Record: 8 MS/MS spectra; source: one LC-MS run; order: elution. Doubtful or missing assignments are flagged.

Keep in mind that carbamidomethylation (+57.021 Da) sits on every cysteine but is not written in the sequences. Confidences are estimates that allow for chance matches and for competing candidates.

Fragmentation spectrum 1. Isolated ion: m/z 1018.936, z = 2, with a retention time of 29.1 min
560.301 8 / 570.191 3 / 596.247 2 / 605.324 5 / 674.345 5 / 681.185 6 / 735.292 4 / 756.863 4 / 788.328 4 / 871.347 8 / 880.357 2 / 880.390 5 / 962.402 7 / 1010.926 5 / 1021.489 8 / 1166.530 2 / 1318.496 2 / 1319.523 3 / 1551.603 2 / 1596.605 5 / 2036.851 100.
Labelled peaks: 596.247 [y5], 871.347 [y8], 1318.496 [y12], 962.402 [y18²⁺], 605.324 [b6], 1166.530 [b11]
Interpretation: ITGGLYNCDTASTSSSCSR
Match confidence: very likely, 90%

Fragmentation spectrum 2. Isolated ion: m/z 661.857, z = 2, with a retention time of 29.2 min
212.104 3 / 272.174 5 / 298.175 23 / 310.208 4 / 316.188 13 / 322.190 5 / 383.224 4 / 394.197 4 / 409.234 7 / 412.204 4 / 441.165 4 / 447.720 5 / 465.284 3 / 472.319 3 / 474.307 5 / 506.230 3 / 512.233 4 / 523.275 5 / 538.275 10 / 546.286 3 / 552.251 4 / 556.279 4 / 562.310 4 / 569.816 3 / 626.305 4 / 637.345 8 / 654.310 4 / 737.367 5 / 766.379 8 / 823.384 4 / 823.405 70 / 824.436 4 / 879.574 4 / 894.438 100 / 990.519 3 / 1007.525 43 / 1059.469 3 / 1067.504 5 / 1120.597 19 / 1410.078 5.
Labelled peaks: 272.174 [y2], 409.234 [y3], 538.275 [y4], 637.345 [y5], 766.379 [y6], 823.405 [y7], 412.204 [y7²⁺], 894.438 [y8], 447.720 [y8²⁺], 1007.525 [y9], 1120.597 [y10], 316.188 [b3], 990.519 [y9-NH3], 298.175 [b3-H2O]
Interpretation: TTLLAGEVEHPR
Match confidence: near certain, 99%

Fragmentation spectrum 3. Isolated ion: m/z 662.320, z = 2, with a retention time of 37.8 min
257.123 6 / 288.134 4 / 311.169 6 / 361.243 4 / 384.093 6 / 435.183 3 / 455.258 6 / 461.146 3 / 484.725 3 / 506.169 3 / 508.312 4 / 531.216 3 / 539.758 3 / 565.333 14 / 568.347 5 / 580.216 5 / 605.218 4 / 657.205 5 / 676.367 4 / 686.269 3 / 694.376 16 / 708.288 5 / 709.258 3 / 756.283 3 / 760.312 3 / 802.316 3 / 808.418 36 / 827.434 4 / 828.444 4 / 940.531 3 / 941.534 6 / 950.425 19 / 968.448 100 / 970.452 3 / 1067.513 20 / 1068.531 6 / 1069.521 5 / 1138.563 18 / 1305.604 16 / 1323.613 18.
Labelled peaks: 361.243 [y3], 508.312 [y4], 565.333 [y5], 694.376 [y6], 808.418 [y7], 968.448 [y8], 484.725 [y8²⁺], 1067.513 [y9], 1138.563 [y10], 257.123 [b3], 676.367 [y6-H2O], 950.425 [y8-H2O], 435.183 [internal-EGFT], 461.146 [internal-CNEG]
Interpretation: ANAVCNEGFTLK
Match confidence: near certain, 99%

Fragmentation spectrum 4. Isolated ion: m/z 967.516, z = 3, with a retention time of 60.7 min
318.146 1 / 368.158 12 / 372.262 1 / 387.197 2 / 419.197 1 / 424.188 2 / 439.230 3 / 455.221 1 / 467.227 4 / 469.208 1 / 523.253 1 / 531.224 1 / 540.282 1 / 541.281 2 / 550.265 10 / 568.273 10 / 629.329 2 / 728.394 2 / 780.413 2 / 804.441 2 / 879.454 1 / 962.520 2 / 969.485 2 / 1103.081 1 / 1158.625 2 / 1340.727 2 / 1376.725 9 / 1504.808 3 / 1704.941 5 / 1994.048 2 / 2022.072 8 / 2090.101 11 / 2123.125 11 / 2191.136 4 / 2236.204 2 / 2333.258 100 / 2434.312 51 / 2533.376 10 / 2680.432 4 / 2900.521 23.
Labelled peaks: 372.262 [y3], 1376.725 [y13], 1504.808 [y14], 1704.941 [y16], 2022.072 [y19], 2123.125 [y20], 2236.204 [y21], 2333.258 [y22], 2434.312 [y23], 2533.376 [y24], 2680.432 [y25], 1340.727 [y25²⁺], 368.158 [b3], 467.227 [b4], 568.273 [b5], 879.454 [b8], 1158.625 [y22-NH3²⁺], 550.265 [b5-H2O], 439.230 [a4], 540.282 [a5], 2900.521 [prec], 318.146 [internal-SMV], 419.197 [internal-TSMV], 629.329 [internal-PLTSMV]
Interpretation: YGFVTPLTSMVVTKPQGEASQVAHKPK
Match confidence: very likely, 90%

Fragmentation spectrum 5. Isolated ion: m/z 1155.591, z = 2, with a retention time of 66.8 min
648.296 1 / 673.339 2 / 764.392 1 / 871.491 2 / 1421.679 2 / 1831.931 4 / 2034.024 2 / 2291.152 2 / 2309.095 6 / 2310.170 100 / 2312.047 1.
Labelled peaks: 673.339 [y5], 1421.679 [y13], 1831.931 [y17], 2034.024 [y19], 871.491 [b8-H2O], 2310.170 [prec]
Interpretation: YLTTPITVGPSSGLSYPTHYR
Match confidence: toss-up, 60%
Also possible: something unlisted, toss-up, 40%

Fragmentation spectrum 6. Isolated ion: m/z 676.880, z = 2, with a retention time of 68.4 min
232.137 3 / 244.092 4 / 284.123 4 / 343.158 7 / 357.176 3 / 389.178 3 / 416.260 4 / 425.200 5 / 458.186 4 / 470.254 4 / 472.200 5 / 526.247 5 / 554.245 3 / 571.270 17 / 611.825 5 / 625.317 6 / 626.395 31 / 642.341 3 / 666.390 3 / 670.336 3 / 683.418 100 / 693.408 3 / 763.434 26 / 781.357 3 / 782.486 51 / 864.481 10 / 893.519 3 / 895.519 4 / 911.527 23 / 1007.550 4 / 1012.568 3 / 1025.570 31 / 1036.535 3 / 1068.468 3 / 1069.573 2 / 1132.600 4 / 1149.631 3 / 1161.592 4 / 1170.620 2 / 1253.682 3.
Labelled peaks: 232.137 [y2], 416.260 [y4], 626.395 [y6], 683.418 [y7], 782.486 [y8], 911.527 [y9], 1025.570 [y10], 1253.682 [y12], 571.270 [b5], 670.336 [b6], 666.390 [y7-NH3], 893.519 [y9-H2O], 1007.550 [y10-H2O], 425.200 [b4-NH3], 554.245 [b5-NH3], 642.341 [a6], 244.092 [internal-NE], 343.158 [internal-DIN], 357.176 [internal-INE], 472.200 [internal-DINE]
Interpretation: VDINEVGPLALGR
Match confidence: near certain, 99%

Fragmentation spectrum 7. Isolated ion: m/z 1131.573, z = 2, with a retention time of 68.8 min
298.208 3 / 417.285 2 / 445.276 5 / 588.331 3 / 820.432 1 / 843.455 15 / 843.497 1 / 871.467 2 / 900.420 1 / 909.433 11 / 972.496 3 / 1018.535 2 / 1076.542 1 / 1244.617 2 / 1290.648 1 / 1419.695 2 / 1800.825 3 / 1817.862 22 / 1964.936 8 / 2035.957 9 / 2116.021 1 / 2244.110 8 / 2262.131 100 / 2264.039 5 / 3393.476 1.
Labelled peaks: 588.331 [y5], 843.455 [y8], 972.496 [y9], 1244.617 [y12], 1817.862 [y17], 909.433 [y17²⁺], 1964.936 [y18], 2035.957 [y19], 298.208 [b3], 445.276 [b4], 871.467 [b8], 1018.535 [b9], 1290.648 [b12], 1419.695 [b13], 2116.021 [b20], 1800.825 [y17-NH3], 900.420 [y17-H2O²⁺], 417.285 [a4], 2262.131 [prec]
Interpretation: ILAFPSNQFGSQEPGTEAQIK
Match confidence: very likely, 90%

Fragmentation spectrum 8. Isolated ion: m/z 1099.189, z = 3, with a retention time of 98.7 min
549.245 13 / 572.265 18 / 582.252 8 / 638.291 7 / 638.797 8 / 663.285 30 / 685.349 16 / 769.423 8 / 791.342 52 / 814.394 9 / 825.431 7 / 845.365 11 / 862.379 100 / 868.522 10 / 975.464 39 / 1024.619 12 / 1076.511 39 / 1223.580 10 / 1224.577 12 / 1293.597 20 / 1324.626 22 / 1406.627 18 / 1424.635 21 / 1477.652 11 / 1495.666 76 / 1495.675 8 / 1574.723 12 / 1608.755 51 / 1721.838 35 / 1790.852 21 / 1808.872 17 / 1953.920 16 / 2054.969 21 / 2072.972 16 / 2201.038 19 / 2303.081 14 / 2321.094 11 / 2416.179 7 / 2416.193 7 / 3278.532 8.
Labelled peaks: 549.245 [y4], 663.285 [y5], 791.342 [y6], 862.379 [y7], 975.464 [y8], 1076.511 [y9], 1223.580 [y10], 1324.626 [y11], 1574.723 [y13], 572.265 [b6], 685.349 [b7], 814.394 [b8], 1293.597 [b12], 1424.635 [b13], 1495.675 [b14], 1608.755 [b15], 1721.838 [b16], 1808.872 [b17], 2072.972 [b19], 2321.094 [b21], 1406.627 [b13-H2O], 1477.652 [b14-H2O], 1790.852 [b17-H2O], 1953.920 [b18-H2O], 2054.969 [b19-H2O], 2303.081 [b21-H2O], 2416.179 [b22-H2O], 1224.577 [y10+i]
Interpretation: AAVSDQLENTYTMALLSYTFTLAQNQDMR
Match confidence: near certain, 99%

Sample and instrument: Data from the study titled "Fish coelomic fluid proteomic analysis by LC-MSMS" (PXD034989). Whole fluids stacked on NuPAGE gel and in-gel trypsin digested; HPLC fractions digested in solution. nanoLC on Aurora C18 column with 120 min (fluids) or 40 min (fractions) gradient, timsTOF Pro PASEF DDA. The sample was digested using trypsin. The instrument in this experiment was timsTOF Pro.